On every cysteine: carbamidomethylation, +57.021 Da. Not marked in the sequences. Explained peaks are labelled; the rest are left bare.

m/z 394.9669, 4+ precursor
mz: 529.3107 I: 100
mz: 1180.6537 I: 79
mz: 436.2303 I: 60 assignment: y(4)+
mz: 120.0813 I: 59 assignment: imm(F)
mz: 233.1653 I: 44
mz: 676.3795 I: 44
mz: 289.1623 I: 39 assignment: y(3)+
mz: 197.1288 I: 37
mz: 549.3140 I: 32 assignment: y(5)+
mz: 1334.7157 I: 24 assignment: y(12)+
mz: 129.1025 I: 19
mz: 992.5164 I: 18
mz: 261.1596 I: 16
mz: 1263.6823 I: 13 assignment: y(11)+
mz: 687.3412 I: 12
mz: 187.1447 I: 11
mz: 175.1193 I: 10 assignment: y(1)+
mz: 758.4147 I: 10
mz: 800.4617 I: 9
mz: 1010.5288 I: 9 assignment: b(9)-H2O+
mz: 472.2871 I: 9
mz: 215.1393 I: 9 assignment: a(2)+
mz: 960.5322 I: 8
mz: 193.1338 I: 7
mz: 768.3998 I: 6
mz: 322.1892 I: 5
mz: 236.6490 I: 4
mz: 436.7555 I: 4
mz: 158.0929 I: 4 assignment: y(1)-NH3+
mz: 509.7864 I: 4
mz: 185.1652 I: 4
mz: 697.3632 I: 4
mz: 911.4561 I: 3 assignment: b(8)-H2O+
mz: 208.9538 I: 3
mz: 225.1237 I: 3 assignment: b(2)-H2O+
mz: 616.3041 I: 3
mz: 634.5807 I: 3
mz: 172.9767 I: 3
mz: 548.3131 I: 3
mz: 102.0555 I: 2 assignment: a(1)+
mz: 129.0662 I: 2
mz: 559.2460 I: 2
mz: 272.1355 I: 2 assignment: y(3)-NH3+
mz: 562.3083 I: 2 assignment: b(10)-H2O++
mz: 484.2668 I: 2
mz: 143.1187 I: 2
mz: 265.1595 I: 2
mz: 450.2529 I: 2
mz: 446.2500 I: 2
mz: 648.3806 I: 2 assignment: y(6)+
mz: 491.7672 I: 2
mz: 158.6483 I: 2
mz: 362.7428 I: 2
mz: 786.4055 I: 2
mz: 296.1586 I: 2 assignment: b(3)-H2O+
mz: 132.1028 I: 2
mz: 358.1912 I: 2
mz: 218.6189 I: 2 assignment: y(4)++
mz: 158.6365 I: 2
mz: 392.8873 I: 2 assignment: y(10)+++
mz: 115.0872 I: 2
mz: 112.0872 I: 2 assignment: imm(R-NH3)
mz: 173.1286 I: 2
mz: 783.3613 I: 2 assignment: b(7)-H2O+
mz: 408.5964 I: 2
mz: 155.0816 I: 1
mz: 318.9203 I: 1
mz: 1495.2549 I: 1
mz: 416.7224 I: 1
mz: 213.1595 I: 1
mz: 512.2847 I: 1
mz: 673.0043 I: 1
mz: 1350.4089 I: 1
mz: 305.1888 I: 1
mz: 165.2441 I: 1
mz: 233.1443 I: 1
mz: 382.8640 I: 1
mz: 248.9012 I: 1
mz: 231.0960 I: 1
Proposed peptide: ELASREDKVIFGGR
Probability correct: 99%
Elemental formula: C68H113N21O22
Theoretical neutral mass: 1575.8369 Da
Backbone bonds with an ion: 8 of 13
Protein match: UDP-galactopyranose mutase (glf, P37747)
Observed mass: 1575.838 Da
Stretches of unproven order: E1-L2, R5-K8

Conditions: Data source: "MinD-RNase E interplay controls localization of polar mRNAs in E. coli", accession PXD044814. The sample comes from Escherichia coli. Minicells purified and lysed; anti-GFP pull-down of MS2-GFP-bound mRNA-protein complexes; on-bead trypsin digestion, C18 stage tips; nano-UPLC (Easy-nLC1000) 240-min gradient on Q Exactive Plus, HCD; MaxQuant/Perseus analysis. Sample details: strain: chi1488 (minicell-producing); material: minicells (cell poles); extract: anti-GFP pull-down of MS2-GFP-bound RNA, on-bead tryptic digest. Digested with trypsin. Acquired on Q Exactive Plus. Processing: isotope clusters collapsed and converted to charge 1; other peaks left as measured.